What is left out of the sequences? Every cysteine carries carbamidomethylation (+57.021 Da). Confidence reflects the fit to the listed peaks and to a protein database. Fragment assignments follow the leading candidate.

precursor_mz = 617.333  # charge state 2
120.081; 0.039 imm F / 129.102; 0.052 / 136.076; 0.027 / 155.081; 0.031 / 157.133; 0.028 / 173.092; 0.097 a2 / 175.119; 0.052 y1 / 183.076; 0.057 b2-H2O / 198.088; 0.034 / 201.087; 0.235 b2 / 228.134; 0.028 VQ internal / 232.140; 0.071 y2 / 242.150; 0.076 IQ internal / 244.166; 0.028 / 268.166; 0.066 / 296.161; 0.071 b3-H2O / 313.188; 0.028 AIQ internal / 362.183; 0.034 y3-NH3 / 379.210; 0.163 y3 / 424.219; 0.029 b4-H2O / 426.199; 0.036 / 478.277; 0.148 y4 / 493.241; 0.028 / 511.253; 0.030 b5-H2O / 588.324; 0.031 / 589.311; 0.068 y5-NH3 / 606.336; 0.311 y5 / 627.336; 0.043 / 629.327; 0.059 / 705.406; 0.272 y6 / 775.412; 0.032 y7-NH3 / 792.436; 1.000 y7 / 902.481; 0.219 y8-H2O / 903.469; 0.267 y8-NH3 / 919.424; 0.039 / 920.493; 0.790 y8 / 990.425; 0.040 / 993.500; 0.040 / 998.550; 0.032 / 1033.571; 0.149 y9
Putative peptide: EAIQSVQVFGR
Conf.: 0.99
Not ruled out: none
Modifications: none
Cleavages seen: 9 of 10

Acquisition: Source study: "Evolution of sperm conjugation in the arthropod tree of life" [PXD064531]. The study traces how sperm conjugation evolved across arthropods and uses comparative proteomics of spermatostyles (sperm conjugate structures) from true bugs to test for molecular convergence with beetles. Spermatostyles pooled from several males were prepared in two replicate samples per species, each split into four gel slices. Experimental condition: organism: Cuerna striata; material: spermatostyles (pooled from several males); extract: SDS-PAGE gel slice, in-gel tryptic digest; fraction: gel slice 4. Enzymatic digestion was performed using trypsin. Measurements were performed with Orbitrap Fusion Lumos as the instrument.